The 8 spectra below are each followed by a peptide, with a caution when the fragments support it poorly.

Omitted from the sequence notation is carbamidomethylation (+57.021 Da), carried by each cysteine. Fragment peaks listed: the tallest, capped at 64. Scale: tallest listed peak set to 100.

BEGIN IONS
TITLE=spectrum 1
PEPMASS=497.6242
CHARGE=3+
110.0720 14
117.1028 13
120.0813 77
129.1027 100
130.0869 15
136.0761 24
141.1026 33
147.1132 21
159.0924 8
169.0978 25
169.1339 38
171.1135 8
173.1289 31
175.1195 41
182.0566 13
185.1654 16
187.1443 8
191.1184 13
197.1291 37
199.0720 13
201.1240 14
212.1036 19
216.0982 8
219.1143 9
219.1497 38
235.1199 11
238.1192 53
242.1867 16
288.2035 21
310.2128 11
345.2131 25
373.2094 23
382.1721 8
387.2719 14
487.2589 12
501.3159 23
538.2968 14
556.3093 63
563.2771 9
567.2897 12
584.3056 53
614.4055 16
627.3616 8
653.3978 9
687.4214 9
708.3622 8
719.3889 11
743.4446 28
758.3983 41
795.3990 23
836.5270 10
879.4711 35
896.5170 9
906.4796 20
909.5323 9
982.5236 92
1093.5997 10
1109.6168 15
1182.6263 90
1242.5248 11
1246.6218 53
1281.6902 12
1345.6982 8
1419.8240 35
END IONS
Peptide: APVIKPS[Formyl]TLPNPTK
Estimated confidence: 0.15
Other contenders: APVIKPSTLPNPT[Formyl]K - 0.10; APVIKPST[Formyl]LPNPTK - 0.10
Assigned peaks, taking the likeliest candidate: y1 (147.1132); y3 (345.2131); y5 (556.3093); y9 (982.5236); y13 (1419.8240); b2 (169.0978); y1-H2O (129.1027); y1-NH3 (130.0869); y5-H2O (538.2968); y10-NH3 (1093.5997); a2 (141.1026); PVI internal (310.2128)

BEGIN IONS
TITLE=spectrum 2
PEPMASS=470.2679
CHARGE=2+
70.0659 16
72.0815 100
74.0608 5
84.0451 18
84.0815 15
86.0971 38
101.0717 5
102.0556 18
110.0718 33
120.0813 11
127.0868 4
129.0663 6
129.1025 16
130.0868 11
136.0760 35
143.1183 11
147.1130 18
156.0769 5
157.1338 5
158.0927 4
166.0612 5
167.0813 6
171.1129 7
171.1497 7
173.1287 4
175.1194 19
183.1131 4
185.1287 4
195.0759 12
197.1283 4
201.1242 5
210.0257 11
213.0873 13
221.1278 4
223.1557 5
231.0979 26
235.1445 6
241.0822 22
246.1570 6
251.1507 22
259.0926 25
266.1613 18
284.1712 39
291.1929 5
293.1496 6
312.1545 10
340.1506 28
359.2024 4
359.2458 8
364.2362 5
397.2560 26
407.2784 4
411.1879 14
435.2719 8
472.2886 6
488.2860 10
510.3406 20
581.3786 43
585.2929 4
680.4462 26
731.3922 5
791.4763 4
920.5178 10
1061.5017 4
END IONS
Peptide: EEVAILHK isolated at M+1
Estimated confidence: 0.99
Elemental formula: C42H71N11O13
Protein match: Uncharacterized protein (SMACR_03465, A0A8S8ZXP4)
Taxon: Sordaria macrospora
Order taken from the database: none
Assigned peaks: y1 (147.1130); y2 (284.1712); y3 (397.2560); y4 (510.3406); y5 (581.3786); y5++ (291.1929); y6 (680.4462); b2 (259.0926); y1-H2O (129.1025); y1-NH3 (130.0868); y2-H2O (266.1613); y7-H2O (791.4763); b2-H2O (241.0822); b3-H2O (340.1506); b4-H2O (411.1879); a1 (102.0556); a2 (231.0979); VA-CO internal (143.1183); AI-CO internal (157.1338); VA internal (171.1129); AI internal (185.1287); LH-CO internal (223.1557); LH internal (251.1507); ILH internal (364.2362); AILH internal (435.2719); V immonium (72.0815); E-H2O immonium (84.0451); K-NH3 immonium (84.0815); L/I immonium (86.0971); H immonium (110.0718)

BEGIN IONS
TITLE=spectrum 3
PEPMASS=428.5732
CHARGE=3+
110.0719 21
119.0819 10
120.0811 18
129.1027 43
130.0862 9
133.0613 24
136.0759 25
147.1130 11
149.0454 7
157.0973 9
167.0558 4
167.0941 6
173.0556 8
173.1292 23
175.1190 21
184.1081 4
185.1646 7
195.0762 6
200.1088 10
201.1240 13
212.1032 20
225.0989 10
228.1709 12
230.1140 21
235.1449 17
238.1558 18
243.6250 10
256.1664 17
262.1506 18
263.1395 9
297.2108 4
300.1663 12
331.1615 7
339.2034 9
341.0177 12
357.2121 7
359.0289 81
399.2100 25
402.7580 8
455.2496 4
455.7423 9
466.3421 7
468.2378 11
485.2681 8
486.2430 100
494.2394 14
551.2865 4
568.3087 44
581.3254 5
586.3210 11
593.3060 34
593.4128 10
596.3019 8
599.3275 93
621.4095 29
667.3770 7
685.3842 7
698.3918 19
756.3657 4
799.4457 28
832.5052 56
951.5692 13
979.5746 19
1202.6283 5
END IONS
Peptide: [Formyl]-KVTQTVLSHSR
Estimated confidence: 0.50
Other contenders: KVT[Formyl]QTVLSHSR - 0.30
Assigned peaks, taking the likeliest candidate: y1 (175.1190); y2 (262.1506); y3 (399.2100); y3++ (200.1088); y4 (486.2430); y4++ (243.6250); y5 (599.3275); y5++ (300.1663); y6 (698.3918); y7 (799.4457); b1 (157.0973); b2 (256.1664); b3 (357.2121); b4 (485.2681); b5 (586.3210); b6 (685.3842); y8-H2O++ (455.2496); y8-NH3++ (455.7423); b2-H2O (238.1558); b3-H2O (339.2034); b5-H2O (568.3087); b6-H2O (667.3770); a1 (129.1027); a2 (228.1709); VT-CO internal (173.1292); VT internal (201.1240); TQ-H2O internal (212.1032); SH internal (225.0989); TQ internal (230.1140); TQT internal (331.1615); H immonium (110.0719)

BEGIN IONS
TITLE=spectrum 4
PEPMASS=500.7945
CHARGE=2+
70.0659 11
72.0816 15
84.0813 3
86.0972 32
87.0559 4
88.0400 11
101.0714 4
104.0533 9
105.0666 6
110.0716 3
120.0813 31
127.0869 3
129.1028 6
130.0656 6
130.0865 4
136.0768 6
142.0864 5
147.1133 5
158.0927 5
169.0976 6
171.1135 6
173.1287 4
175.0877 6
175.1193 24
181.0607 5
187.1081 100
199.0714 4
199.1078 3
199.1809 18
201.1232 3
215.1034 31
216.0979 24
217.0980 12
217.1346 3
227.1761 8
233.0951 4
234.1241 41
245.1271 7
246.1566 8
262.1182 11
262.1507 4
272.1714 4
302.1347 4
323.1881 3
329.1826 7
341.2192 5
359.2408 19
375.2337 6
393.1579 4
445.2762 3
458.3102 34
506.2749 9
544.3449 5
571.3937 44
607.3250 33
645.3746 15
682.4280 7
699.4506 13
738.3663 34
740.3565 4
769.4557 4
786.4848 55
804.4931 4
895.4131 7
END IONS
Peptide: SVDQIIVAR
Estimated confidence: 0.98
Elemental formula: C43H77N13O14
Protein match: T-complex protein 1 subunit theta (SMACR_01988, A0A8S8ZQT0)
Taxon: Sordaria macrospora
Order taken from the database: S1-V2, I6-V7
Assigned peaks: y1 (175.1193); y2 (246.1566); y4 (458.3102); y5 (571.3937); y6 (699.4506); b2 (187.1081); b3 (302.1347); y1-NH3 (158.0927); y6-NH3 (682.4280); b2-H2O (169.0976); V immonium (72.0816); L/I immonium (86.0972); D immonium (88.0400); Q immonium (101.0714)

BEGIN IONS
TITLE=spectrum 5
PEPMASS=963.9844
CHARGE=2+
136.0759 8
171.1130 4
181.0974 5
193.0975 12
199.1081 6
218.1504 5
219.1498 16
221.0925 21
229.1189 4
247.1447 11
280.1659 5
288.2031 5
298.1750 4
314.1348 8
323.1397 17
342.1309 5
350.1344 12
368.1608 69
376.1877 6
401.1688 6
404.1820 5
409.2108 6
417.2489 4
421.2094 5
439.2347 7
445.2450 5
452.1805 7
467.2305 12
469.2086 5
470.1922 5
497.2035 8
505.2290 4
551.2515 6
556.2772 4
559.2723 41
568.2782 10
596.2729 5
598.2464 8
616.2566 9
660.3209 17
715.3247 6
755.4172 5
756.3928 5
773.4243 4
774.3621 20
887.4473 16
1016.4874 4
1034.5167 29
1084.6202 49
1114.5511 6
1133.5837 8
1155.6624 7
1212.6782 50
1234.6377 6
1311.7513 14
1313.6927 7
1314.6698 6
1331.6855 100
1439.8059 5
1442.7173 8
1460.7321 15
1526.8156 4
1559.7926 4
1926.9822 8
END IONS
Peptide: GYFVEPTVFLNTPEDAK
Estimated confidence: 0.90
Elemental formula: C90H131N19O28
Protein match: aldehyde dehydrogenase (NAD(+)) (SMACR_03900, A0A8S8ZNS5)
Taxon: Sordaria macrospora
Order taken from the database: G1-Y2, P13-D15, A16-K17
Assigned peaks: y2 (218.1504); y5 (559.2723); y6 (660.3209); y7 (774.3621); y8 (887.4473); y9 (1034.5167); y10 (1133.5837); y11 (1234.6377); y12 (1331.6855); y13 (1460.7321); y14 (1559.7926); b2 (221.0925); b3 (368.1608); b4 (467.2305); b5 (596.2729); y12-NH3 (1314.6698); y13-H2O (1442.7173); a2 (193.0975); a4 (439.2347); a5 (568.2782); PT-CO internal (171.1130); PT-H2O internal (181.0974); PT internal (199.1081); FV-CO internal (219.1498); VE internal (229.1189); FV internal (247.1447); PTV-H2O internal (280.1659); PTV internal (298.1750); PED internal (342.1309); FVE internal (376.1877); PTVF internal (445.2450); Y immonium (136.0759)

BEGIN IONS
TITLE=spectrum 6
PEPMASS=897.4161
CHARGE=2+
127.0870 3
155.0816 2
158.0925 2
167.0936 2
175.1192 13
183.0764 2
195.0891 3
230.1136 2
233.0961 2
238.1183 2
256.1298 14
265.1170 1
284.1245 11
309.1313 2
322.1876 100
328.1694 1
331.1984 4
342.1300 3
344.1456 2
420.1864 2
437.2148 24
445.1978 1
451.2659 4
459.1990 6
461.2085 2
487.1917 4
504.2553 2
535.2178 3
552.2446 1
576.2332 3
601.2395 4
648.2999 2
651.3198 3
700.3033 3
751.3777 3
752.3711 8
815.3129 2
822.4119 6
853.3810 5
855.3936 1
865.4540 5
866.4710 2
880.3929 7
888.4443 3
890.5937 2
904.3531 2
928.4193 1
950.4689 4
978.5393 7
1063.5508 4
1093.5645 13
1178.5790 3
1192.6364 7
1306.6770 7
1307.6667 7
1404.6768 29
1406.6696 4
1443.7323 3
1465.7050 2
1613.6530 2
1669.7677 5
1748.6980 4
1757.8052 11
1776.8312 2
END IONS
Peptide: YEGHNVDILTFNQSR isolated at M+1
Estimated confidence: 0.90
Elemental formula: C78H117N23O26
Protein match: UTP--glucose-1-phosphate uridylyltransferase (SMACR_04810, A0A8S8ZWD4)
Taxon: Sordaria macrospora
Order taken from the database: Y1-G3, N12-S14
Assigned peaks: y1 (175.1192); y4 (504.2553); y5 (651.3198); y6 (752.3711); y7 (865.4540); y8 (978.5393); y9 (1093.5645); y10 (1192.6364); y11 (1306.6770); y12 (1443.7323); b4 (487.1917); b5 (601.2395); b6 (700.3033); b8 (928.4193); y1-NH3 (158.0925); a2 (265.1170); a4 (459.1990); GHN internal (309.1313)

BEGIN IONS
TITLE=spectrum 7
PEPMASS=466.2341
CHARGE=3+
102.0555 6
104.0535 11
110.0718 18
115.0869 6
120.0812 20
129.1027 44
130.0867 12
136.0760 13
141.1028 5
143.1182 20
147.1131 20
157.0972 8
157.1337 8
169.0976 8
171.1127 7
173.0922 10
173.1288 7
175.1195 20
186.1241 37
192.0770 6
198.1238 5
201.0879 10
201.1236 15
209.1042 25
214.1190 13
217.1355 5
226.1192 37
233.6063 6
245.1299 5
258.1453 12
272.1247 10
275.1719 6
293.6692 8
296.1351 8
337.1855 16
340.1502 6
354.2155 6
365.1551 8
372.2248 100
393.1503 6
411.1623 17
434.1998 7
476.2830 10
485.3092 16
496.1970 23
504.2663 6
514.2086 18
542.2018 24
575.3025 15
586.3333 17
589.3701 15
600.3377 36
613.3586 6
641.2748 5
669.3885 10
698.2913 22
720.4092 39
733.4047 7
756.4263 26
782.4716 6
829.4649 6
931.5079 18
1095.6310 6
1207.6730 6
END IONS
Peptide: AHSS[Formyl]MVGVDLPQK
Estimated confidence: 0.80
Other contenders: AHS[Formyl]SMVGVDLPQK - 0.10
Protein match: Phosphoglycerate kinase (SMACR_03048, A0A8S8ZW14)
Taxon: Sordaria macrospora
Assigned peaks, taking the likeliest candidate: y1 (147.1131); y2 (275.1719); y3 (372.2248); y4 (485.3092); y5 (600.3377); y7 (756.4263); b2 (209.1042); b3 (296.1351); b4 (411.1623); b5 (542.2018); b6 (641.2748); b7 (698.2913); y1-H2O (129.1027); y1-NH3 (130.0867); y2-NH3 (258.1453); y3-H2O (354.2155); b4-H2O (393.1503); a5 (514.2086); GVD internal (272.1247); M immonium (104.0535); H immonium (110.0718)

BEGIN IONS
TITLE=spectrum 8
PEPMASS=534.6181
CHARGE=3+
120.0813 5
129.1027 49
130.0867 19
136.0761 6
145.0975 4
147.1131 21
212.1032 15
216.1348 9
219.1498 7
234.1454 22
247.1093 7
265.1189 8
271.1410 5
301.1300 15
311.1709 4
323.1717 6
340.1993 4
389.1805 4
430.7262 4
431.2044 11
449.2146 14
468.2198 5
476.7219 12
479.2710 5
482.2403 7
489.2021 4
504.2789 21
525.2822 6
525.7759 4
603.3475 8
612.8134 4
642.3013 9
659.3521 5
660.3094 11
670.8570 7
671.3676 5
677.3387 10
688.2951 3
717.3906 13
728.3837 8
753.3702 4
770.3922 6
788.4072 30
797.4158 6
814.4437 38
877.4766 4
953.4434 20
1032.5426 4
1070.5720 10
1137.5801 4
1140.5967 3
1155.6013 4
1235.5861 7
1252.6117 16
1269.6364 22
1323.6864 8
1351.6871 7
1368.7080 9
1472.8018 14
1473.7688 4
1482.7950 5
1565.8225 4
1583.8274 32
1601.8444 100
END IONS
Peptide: EYRPNKPNVGNVSK
Estimated confidence: 0.99
Elemental formula: C69H112N22O22
Protein match: Biotin carboxylase (SMACR_09567, A0A8S8ZG96)
Taxon: Sordaria macrospora
Order taken from the database: Y2-R3, P4-N5
Assigned peaks: y1 (147.1131); y2 (234.1454); y5 (504.2789); y6 (603.3475); y7 (717.3906); y8 (814.4437); y13 (1472.8018); b3 (449.2146); b5 (660.3094); b6 (788.4072); b10 (1155.6013); b11 (1269.6364); b12 (1368.7080); y1-H2O (129.1027); y1-NH3 (130.0867); y2-H2O (216.1348); y8-NH3 (797.4158); b3-H2O (431.2044); b5-H2O (642.3013); b6-H2O (770.3922); b10-H2O (1137.5801); b11-NH3 (1252.6117); b12-NH3 (1351.6871); a2 (265.1189); parent (1601.8444); PN internal (212.1032); NVG internal (271.1410); PNV internal (311.1709); PNK internal (340.1993); PNVGN internal (482.2403); Y immonium (136.0761)

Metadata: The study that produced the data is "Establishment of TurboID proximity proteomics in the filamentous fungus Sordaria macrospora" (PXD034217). Derived from Sordaria macrospora. Enzyme used for proteolysis: trypsin. For these measurements the instrument was Q Exactive HF. These are deconvoluted peaks, so an ion of higher charge, the precursor included, can appear at its 1+ m/z.